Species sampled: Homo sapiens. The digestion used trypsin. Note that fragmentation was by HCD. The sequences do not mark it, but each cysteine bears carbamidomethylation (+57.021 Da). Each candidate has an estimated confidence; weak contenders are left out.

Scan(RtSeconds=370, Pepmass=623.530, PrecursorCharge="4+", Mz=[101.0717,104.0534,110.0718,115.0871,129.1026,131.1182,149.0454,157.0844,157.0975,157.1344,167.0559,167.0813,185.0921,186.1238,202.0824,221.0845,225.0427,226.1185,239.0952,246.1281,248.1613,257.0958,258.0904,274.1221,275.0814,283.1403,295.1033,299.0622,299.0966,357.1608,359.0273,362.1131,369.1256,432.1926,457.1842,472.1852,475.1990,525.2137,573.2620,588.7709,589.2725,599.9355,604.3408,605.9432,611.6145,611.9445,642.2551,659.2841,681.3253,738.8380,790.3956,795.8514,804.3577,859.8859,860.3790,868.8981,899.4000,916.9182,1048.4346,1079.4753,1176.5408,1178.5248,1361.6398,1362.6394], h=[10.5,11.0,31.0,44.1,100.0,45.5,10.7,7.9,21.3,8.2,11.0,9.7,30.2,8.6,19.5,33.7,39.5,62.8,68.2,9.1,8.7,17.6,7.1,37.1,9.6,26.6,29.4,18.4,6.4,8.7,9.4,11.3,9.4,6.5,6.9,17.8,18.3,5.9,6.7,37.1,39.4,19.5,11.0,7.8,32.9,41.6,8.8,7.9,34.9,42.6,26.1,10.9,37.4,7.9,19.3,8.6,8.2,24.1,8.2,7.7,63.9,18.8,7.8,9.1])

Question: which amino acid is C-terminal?
Residue: lysine (K).

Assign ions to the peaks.
mz,ion
101.0717,imm Q
104.0534,imm M
129.1026,y1-H2O
246.1281,a2
248.1613,y2
274.1221,b2
357.1608,int. PQM
362.1131,int. CNS
432.1926,int. MN[Deamidated]GK
457.1842,b4-H2O
472.1852,int. PQMN[Deamidated]
475.1990,b4
588.7709,y10(2+)
589.2725,y10(2+) 13C
604.3408,y5
611.6145,y16(3+)
611.9445,y16(3+) 13C
642.2551,b6-NH3
659.2841,b6
681.3253,y12(2+)
738.8380,y13(2+)
790.3956,y7
795.8514,y14-NH3(2+)
804.3577,y14(2+)
859.8859,y15-NH3(2+)
916.9182,y16(2+)
1079.4753,y9
1176.5408,y10
1361.6398,y12
1362.6394,y12 13C

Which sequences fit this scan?
LCNSPSPQMN[Deamidated]GKPCEGEARETK (prob. 0.99)